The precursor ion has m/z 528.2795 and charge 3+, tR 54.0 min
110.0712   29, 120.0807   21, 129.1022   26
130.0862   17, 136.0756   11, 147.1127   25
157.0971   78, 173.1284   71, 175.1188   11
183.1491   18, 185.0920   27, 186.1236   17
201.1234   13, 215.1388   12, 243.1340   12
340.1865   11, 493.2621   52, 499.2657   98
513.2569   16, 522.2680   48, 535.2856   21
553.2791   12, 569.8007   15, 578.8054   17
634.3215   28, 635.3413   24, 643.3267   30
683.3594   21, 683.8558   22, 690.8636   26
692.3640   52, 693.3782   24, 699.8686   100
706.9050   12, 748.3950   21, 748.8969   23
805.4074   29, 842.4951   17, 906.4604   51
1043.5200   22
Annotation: 147.1127 = y1, 805.4074 = y6, 906.4604 = y7, 1043.5200 = y8, 522.2680 = y8++, 578.8054 = y9++, 643.3267 = y10++, 699.8686 = y11++, 748.3950 = y12++, 499.2657 = y12+++, 185.0920 = b2, 129.1022 = y1-H2O, 130.0862 = y1-NH3, 513.2569 = y8-H2O++, 569.8007 = y9-H2O++, 634.3215 = y10-H2O++, 690.8636 = y11-H2O++, 157.0971 = a2, 215.1388 = int. TI, 243.1340 = int. LE, 340.1865 = int. PLE, 110.0712 = Imm-H, 748.8969 = y12++ 13C
Possible identities:
1. SPLEIHTIED[+57.0215]MIK	less likely, 15%
2. SPLEIHTIE[+57.0215]DMIK	less likely, 15%
3. SPLEIHTIEDM[+57.0215]IK	less likely, 5%
Localization is not certain.

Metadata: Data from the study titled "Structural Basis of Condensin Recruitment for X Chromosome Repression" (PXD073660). Species sampled: Caenorhabditis elegans. Recorded for this sample: treatment: BS3 cross-linking; dose: 0.5 mM BS3; extract: in-gel trypsin digest of cross-linked bands. Enzyme: trypsin. Measurements were performed with Orbitrap Ascend as the instrument.